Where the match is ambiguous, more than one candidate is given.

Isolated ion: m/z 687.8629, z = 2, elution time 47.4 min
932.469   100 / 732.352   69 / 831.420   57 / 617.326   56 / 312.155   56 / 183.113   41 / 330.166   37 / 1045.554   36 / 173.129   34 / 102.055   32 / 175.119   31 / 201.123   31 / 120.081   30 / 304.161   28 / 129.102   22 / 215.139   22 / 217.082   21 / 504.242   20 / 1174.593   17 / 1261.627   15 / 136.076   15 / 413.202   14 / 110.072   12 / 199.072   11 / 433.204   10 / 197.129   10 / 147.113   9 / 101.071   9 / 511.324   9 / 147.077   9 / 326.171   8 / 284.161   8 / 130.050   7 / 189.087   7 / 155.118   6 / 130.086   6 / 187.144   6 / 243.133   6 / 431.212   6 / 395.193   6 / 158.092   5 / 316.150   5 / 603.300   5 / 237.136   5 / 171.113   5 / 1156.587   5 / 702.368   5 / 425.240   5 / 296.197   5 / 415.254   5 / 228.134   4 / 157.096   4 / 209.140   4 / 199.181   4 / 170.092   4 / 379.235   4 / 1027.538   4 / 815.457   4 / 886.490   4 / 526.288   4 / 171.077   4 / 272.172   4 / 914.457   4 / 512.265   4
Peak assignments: 932.469 [y8], 732.352 [y6], 831.420 [y7], 617.326 [y5], 312.155 [b3-18], 183.113 [b2-18], 330.166 [b3], 1045.554 [y9], 173.129 [a2], 102.055 [E immonium], 175.119 [y1], 201.123 [b2], 304.161 [y2], 215.139 [internal LT], 217.082 [internal SE], 504.242 [y4], 1174.593 [y10], 1261.627 [y11], 199.072 [internal SE-18], 433.204 [y3], 197.129 [internal LT-18], 189.087 [internal SE-28], 187.144 [internal LT-28], 243.133 [internal EL], 431.212 [internal SELT], 158.092 [y1-17], 316.150 [internal TVD], 1156.587 [y10-18], 425.240 [b4-18], 1027.538 [y9-18], 526.288 [b5-18], 914.457 [y8-18]
Sequences that fit:
1. LSELTVDLAEER	99%
Elemental formula: C58H99N15O23 | Matched intensity: 76% | Bonds covered: 11 of 11 | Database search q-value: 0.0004 | From protein: Myosin heavy chain-like, isoform B (Mhcl, Q8INC3) | Residues: 1423-1434 | Species: Drosophila melanogaster | Order not fixed by the main ion series: none
Probably mixed in: GVADFAIVHYAGR (2+), giving 157.096 [b2], 228.134 [b3], 603.300 [y5], 702.368 [y6], 815.457 [y7], 886.490 [y8]

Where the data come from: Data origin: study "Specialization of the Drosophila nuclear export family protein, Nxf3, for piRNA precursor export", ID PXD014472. Species of origin: Drosophila melanogaster. Digest: trypsin. Instrument: Q Exactive HF, HCD.